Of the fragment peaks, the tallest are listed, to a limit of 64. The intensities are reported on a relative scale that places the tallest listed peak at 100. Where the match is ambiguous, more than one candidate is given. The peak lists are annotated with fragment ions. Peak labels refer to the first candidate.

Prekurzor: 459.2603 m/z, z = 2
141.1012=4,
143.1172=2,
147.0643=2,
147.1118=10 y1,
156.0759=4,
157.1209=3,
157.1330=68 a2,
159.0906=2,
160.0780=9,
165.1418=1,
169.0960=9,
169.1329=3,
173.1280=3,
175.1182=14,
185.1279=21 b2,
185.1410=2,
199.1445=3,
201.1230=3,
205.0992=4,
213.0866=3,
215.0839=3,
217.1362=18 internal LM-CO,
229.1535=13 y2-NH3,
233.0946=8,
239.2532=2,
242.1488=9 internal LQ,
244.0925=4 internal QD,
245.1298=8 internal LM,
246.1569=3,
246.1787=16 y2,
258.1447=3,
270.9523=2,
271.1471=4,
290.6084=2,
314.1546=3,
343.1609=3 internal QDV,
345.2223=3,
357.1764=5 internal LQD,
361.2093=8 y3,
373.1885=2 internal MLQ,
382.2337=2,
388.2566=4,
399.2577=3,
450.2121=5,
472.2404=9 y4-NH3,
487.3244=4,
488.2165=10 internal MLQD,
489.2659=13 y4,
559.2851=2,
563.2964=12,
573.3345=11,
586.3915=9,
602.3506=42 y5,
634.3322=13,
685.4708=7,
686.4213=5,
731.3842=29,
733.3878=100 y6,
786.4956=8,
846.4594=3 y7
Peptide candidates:
1. ALMLQDVK - 99%
Mods: none | Chemical formula: C40H72N10O12S | Calculated mass: 916.5052 Da | Error: +0.9 ppm | Share of listed intensity explained: 62% | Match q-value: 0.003 | Measured neutral mass: 916.506 Da

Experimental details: This sample is of Homo sapiens origin. The peptides come from proteins digested with trypsin. The instrument in this experiment was Q Exactive. The software merged each recognised isotope cluster into one peak at charge 1.